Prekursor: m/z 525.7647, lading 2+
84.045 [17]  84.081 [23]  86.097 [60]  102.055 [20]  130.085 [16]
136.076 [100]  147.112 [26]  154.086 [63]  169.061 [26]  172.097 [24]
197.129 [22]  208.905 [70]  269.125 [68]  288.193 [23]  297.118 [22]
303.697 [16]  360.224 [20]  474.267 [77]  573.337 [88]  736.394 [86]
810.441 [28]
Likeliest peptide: EGGAYVNNVK
How sure: near certain
Other contenders: n/a
Modified residues: none
Monoisotopic mass: 1049.5142 Da
Protein's organism: Amycolatopsis mediterranei
Order taken from the database: E1-A4, N8-V9
Fragment ions: 136.076 (imm. Y), 573.337 (y5+), 736.394 (y6+), 474.267 (y4+), 147.112 (y1+), 169.061 (b2-H2O+), 84.081 (imm. K-NH3), 297.118 (b4-H2O+), 102.055 (a1+), 360.224 (y3+), 84.045 (imm. E-H2O), 130.085 (y1-NH3+)

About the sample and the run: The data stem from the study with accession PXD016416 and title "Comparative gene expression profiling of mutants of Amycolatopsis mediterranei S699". This sample is of Amycolatopsis mediterranei S699 origin. Sample details: material: cells. The enzyme used for digestion was trypsin. Instrument for these spectra: Q Exactive.